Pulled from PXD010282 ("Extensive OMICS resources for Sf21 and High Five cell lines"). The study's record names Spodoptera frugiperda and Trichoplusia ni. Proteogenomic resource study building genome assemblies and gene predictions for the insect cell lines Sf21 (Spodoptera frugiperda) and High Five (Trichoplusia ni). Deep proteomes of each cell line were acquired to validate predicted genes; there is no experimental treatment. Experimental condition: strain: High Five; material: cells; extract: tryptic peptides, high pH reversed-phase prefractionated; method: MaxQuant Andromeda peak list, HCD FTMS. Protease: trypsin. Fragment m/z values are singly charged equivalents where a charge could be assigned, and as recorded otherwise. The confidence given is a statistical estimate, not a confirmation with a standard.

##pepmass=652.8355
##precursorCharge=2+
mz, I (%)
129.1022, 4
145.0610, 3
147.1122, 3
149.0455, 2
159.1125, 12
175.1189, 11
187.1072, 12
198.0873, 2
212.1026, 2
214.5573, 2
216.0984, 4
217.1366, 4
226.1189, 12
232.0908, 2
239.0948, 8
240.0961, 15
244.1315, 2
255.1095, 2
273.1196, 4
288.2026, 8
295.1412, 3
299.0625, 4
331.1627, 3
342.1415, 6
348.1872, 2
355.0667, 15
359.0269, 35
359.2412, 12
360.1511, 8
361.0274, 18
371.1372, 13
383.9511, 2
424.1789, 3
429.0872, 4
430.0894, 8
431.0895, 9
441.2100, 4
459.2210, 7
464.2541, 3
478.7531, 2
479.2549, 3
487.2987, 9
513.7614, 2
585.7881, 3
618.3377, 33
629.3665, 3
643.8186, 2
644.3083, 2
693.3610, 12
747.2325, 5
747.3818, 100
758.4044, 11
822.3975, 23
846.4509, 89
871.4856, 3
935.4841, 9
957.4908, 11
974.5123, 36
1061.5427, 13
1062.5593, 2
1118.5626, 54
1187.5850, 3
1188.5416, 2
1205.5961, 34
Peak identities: 145.06 internal SG, 159.11 a2+, 175.12 y1+, 187.11 b2+, 198.09 internal SQ-H2O, 216.10 internal SQ, 226.12 b3-H2O+, 232.09 internal SGS, 244.13 b3+, 255.11 internal GSQ-H2O, 273.12 internal GSQ, 288.20 y2+, 331.16 b4+, 359.24 y3+, 360.15 internal SGSQ, 441.21 b5-H2O+, 459.22 b5+, 478.75 y8-H2O++, 487.30 y4+, 618.34 y5+, 747.38 y6+, 846.45 y7+, 957.49 y8-NH3+, 974.51 y8+, 1061.54 y9+, 1118.56 y10+, 1187.59 y11-H2O+, 1205.60 y11+
Top candidate: VSGSQVEMQALR - very strong, 99%
Modified residues: none | Chemical formula: C53H93N17O19S | Calculated mass: 1303.6554 Da | Error: +0.8 ppm | Matched intensity: 66% | Cleavages seen: 11 of 11 | Measured neutral mass: 1303.656 Da